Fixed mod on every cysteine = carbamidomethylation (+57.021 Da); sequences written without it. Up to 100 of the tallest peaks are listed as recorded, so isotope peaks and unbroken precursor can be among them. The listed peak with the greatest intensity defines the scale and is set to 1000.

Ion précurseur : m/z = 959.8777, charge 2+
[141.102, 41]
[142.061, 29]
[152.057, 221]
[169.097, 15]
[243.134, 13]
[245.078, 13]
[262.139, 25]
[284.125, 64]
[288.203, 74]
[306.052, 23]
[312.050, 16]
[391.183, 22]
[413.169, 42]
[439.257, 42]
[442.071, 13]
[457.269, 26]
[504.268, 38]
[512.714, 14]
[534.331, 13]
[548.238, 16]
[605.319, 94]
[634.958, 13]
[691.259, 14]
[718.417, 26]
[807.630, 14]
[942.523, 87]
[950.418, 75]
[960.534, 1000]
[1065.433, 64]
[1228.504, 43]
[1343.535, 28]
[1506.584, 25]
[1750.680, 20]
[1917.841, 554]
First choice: PADEYDYDSSDEEDLR
Estimated probability: 99%
Theoretical neutral mass: 1917.7388 Da
Precursor mass error: +1.1 ppm
Bonds covered: 8 of 15
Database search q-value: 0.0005
Organism: Caenorhabditis elegans
Residues whose order the peaks leave open: P1-A2, S9-D14, L15-R16
Fragment matches: 288.203 -> y2; 950.418 -> y8; 1065.433 -> y9; 1228.504 -> y10; 1343.535 -> y11; 1506.584 -> y12; 1750.680 -> y14; 169.097 -> b2; 284.125 -> b3; 413.169 -> b4; 691.259 -> b6; 141.102 -> a2

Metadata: Organism of origin: Caenorhabditis elegans. Proteolytic enzyme: trypsin. Tandem mass spectra were obtained on Q Exactive. These are deconvoluted peaks, so an ion of higher charge, the precursor included, can appear at its 1+ m/z.